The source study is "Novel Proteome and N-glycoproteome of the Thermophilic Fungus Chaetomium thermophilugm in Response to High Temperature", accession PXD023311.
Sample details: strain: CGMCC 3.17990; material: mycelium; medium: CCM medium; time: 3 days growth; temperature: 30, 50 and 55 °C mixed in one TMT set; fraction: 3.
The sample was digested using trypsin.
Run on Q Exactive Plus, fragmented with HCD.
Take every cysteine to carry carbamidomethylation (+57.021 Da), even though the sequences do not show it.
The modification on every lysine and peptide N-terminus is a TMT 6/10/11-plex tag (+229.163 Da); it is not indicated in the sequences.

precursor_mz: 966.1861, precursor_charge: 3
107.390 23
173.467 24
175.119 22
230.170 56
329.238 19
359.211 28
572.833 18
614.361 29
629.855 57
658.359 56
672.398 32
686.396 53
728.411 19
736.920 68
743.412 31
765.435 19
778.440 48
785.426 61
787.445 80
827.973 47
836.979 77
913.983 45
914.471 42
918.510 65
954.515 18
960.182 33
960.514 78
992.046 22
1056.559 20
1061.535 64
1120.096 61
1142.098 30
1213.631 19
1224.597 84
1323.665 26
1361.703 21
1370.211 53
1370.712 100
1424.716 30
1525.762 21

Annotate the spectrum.
175.119 = y1 | 230.170 = cleaved tag | 359.211 = b1 | 572.833 = b6^2 | 614.361 = y5 | 629.855 = b7^2 | 658.359 = b4 | 686.396 = b8^2 | 736.920 = b9^2 | 778.440 = b10-H2O^2 | 785.426 = y7 | 787.445 = b10^2 | 827.973 = b11-H2O^2 | 836.979 = b11^2 | 914.471 = y8 | 918.510 = b12^2 | 960.182 = prec-H2O^3 | 960.514 = prec-NH3^3 | 992.046 = b13^2 | 1056.559 = b14^2 | 1061.535 = y9 | 1120.096 = y17^2 | 1142.098 = b16^2 | 1224.597 = y10 | 1323.665 = y11 | 1424.716 = y12 | 1525.762 = y13

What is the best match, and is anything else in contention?
  ELADKENLTTVYFEGNPLQTR - 0.99

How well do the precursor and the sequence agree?
The calculated value is m/z 966.1867, and the resulting error is -0.7 ppm.

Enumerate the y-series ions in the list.
y1, y5, y7, y8, y9, y10, y11, y12, y13 and y17.